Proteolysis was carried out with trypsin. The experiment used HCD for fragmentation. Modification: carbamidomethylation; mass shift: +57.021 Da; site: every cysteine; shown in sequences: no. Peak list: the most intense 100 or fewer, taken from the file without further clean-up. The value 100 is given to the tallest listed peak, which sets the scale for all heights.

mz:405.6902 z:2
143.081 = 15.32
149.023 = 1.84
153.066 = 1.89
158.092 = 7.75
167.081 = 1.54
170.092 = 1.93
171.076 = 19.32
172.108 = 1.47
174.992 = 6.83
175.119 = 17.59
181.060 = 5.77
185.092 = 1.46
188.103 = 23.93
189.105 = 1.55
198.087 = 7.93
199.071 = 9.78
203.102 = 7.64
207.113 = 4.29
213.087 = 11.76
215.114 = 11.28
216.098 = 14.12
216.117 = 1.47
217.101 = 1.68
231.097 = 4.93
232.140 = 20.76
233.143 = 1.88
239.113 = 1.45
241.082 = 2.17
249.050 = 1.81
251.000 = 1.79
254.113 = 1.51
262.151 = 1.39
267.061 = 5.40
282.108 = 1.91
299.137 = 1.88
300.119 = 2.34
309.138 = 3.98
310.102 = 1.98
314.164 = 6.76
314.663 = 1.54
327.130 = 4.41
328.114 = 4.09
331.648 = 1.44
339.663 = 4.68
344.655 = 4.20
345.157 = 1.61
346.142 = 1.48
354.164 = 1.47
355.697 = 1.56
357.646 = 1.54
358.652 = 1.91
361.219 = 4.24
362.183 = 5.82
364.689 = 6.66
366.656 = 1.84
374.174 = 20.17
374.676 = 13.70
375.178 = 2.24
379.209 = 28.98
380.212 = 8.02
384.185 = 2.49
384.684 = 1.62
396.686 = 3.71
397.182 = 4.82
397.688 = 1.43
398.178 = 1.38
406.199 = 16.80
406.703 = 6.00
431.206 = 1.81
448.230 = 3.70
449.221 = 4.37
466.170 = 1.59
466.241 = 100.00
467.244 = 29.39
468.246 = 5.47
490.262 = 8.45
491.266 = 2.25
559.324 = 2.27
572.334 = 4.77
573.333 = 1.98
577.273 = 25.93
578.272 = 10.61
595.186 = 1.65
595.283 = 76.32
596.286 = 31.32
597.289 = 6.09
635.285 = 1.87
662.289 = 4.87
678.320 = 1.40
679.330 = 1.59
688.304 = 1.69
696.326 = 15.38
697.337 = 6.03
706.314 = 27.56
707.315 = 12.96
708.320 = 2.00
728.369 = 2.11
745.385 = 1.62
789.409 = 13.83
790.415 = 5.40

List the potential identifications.
NTESFGR
Posterior probability: 0.99

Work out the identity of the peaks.
158.092 is y1-NH3, 175.119 is y1, 188.103 is a2, 189.105 is a2 isotope, 198.087 is b2-H2O, 199.071 is b2-NH3, 203.102 is TE-CO internal, 213.087 is TE-H2O internal, 215.114 is y2-NH3, 216.098 is b2, 216.117 is y2-NH3 isotope, 217.101 is b2 isotope, 231.097 is TE internal, 232.140 is y2, 233.143 is y2 isotope, 327.130 is b3-H2O, 328.114 is b3-NH3, 339.663 is y6-H2O^2+, 362.183 is y3-NH3, 379.209 is y3, 380.212 is y3 isotope, 396.686 is prec-H2O^2+, 448.230 is y4-H2O, 466.241 is y4, 467.244 is y4 isotope, 468.246 is y4 2nd isotope, 577.273 is y5-H2O, 578.272 is y5-H2O isotope, 595.283 is y5, 596.286 is y5 isotope, 597.289 is y5 2nd isotope, 678.320 is y6-H2O, 696.326 is y6

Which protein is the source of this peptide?
Protein-export membrane protein SecF (secF, Q6MKZ3, Bdellovibrio bacteriovorus), residues 5 to 11.

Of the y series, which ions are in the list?
y1, y2, y3, y4, y5 and y6.

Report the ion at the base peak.
The peak at m/z 466.241 is assigned to y4, which represents the last 4 residues (SFGR), charge 1+.